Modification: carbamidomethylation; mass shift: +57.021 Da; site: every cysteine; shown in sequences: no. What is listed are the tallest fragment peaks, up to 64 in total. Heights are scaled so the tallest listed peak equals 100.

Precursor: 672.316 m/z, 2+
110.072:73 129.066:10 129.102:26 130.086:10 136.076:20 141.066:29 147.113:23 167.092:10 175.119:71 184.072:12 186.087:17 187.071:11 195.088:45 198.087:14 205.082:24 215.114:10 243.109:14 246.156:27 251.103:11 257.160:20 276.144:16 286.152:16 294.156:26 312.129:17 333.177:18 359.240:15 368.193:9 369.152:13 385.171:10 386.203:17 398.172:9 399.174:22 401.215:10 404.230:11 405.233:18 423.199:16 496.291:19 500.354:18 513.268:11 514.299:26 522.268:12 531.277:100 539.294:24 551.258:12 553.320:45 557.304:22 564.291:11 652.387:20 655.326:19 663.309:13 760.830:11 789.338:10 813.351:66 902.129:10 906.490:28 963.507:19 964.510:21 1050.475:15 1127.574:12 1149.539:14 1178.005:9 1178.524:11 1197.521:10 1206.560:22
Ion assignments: 147.113: y1 +K, 333.177: y3 +GE, 531.277: y5 +PT, 1050.475: y9, 1149.539: y10 +V, 1206.560: y11 +G, 195.088: b2 +HG, 294.156: b3 +V, 423.199: b4 +E, 551.258: b5 +Q, 813.351: b7 +FD, 1197.521: b11, 129.102: y1-H2O, 130.086: y1-NH3, 513.268: y5-H2O, 276.144: b3-H2O, 398.172: b7-H2O^2, 167.092: a2, 663.309: precursor-H2O^2, 385.171: int PTGE, 110.072: imm(H)
Peptide matches:
  HGVEQFDPTGEK (confidence 99%)
Formula: C58H86N16O21
Share of listed intensity explained: 41%
Backbone bonds with an ion: 8 of 11
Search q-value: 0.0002
From protein: GrpE protein homolog (A0A0F7SGI2)
Residues: 195-206
Taxon: Phaffia rhodozyma
Measured neutral mass: 1342.617 Da
Order taken from the database: F6-D7, P8-T9, G10-E11

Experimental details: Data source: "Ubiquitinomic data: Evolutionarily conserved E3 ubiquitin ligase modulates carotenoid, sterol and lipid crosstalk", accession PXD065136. Material from Phaffia rhodozyma was analysed. The protein sample was treated with trypsin for digestion. MS instrument: Q Exactive HF-X | fragmentation: HCD.